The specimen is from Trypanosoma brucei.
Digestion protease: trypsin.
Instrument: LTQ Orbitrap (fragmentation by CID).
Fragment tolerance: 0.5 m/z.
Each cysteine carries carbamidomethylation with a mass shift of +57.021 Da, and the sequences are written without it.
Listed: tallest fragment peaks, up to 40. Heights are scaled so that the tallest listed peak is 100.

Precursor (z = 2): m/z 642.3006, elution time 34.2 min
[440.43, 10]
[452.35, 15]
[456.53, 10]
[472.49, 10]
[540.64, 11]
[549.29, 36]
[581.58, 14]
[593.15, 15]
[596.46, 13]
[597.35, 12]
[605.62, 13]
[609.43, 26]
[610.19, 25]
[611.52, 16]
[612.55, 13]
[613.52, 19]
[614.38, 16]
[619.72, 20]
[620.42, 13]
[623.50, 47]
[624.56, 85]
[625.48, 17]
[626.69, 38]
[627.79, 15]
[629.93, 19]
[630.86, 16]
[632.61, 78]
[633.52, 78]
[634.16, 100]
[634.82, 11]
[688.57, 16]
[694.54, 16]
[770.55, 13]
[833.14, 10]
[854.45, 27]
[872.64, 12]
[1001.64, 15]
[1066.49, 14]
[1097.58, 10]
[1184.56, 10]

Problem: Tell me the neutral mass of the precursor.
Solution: Multiplying (m/z − 1.00728) by 2 gives a neutral mass of 1282.587 Da.

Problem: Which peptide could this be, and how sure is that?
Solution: VSNECIEAYAK [confident]

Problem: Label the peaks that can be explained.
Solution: 452.35 y4, 549.29 y9(2+), 633.52 parent-H2O(2+), 694.54 y6, 854.45 y7, 1066.49 b9, 1097.58 y9, 1184.56 y10

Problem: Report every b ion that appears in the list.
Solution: b9.

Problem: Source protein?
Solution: ARM-like helical domain-containing protein (TB927.1.1670, Q4GZ52), residues 233 to 243.